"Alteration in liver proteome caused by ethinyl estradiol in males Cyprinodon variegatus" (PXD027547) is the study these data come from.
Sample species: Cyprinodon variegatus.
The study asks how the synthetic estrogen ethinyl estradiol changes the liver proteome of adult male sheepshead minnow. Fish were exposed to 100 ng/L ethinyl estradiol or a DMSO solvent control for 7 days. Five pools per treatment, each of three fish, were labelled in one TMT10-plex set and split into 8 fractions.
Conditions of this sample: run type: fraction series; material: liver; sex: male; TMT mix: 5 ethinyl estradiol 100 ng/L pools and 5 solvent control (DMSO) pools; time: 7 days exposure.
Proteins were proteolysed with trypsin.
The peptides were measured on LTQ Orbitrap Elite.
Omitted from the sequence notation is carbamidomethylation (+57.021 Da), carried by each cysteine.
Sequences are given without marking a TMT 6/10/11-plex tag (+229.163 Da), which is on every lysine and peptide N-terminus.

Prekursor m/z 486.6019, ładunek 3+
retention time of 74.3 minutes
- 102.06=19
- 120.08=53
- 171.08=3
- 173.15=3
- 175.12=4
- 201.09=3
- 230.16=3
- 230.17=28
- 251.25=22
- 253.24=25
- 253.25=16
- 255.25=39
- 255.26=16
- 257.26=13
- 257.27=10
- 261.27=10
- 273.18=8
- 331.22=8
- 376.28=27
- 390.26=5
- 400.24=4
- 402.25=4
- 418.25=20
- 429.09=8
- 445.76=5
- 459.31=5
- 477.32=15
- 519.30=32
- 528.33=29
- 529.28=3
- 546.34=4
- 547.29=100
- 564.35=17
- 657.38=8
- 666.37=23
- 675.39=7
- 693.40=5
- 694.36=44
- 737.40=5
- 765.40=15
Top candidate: TSEFAESTK
Posterior probability: 99%
PTMs: only the fixed ones; Calculated mass: 1456.7815 Da; Precursor error: +1.6 ppm; Backbone bonds with an ion: 8 of 8; From protein: Apolipoprotein C-I (A0A3Q2ECG4); Protein positions: 56-64; Species: Cyprinodon variegatus; Order not shown by the fragments: none
Marked peaks:
- 102.06=19 "imm(E)"
- 120.08=53 "imm(F)"
- 171.08=3 "?"
- 173.15=3 "?"
- 175.12=4 "?"
- 201.09=3 "int AE"
- 230.16=3 "y2-18^2"
- 230.17=28 "whole tag"
- 251.25=22 "?"
- 253.24=25 "?"
- 253.25=16 "?"
- 255.25=39 "?"
- 255.26=16 "?"
- 257.26=13 "?"
- 257.27=10 "?"
- 261.27=10 "?"
- 273.18=8 "?"
- 331.22=8 "b1"
- 376.28=27 "y1"
- 390.26=5 "a2"
- 400.24=4 "b2-18"
- 402.25=4 "?"
- 418.25=20 "b2"
- 429.09=8 "?"
- 445.76=5 "?"
- 459.31=5 "y2-18"
- 477.32=15 "y2"
- 519.30=32 "a3"
- 528.33=29 "?"
- 529.28=3 "b3-18"
- 546.34=4 "y3-18"
- 547.29=100 "b3"
- 564.35=17 "y3"
- 657.38=8 "?"
- 666.37=23 "a4"
- 675.39=7 "y4-18"
- 693.40=5 "y4"
- 694.36=44 "b4"
- 737.40=5 "a5"
- 765.40=15 "b5"